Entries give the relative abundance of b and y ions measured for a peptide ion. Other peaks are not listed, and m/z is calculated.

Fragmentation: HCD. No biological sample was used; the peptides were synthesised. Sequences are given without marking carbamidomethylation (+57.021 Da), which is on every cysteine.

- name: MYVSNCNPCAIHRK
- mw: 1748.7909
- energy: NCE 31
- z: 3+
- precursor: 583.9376
147.113;398 y1,
295.111;5332 b2,
303.214;1037 y2,
394.180;650 b3,
440.273;1914 y3,
441.242;1057 y7++,
498.264;439 y8++,
553.357;766 y4,
578.279;1407 y9++,
624.394;894 y5,
635.301;2231 y10++,
678.817;9941 y11++,
728.351;10000 y12++,
784.425;518 y6,
809.883;3276 y13++,
881.477;3757 y7,
995.520;1080 y8,
1155.551;392 y9,
1356.626;231 y11

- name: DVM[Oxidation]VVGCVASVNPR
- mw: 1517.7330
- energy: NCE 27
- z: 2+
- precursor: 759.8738
175.119;183 y1,
215.103;323 b2,
272.172;1104 y2,
362.138;5195 b3,
386.215;1740 y3,
461.206;4321 b4,
485.283;429 y4,
560.275;1320 b5,
572.315;1598 y5,
617.296;379 b6,
643.352;1864 y6,
652.826;618 y12++,
702.360;70 y13++,
742.421;951 y7,
777.327;512 b7,
876.395;392 b8,
902.451;1493 y8,
947.432;330 b9,
959.473;10000 y9,
1034.464;85 b10,
1058.541;4282 y10,
1157.609;1665 y11,
1304.645;190 y12

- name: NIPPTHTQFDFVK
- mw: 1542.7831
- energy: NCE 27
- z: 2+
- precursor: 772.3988
147.113;309 y1,
228.134;385 b2,
325.187;215 b3,
610.309;209 y10++,
649.812;395 b11++,
658.835;10000 y11++,
884.451;212 y7,
1219.611;301 y10,
1316.663;1232 y11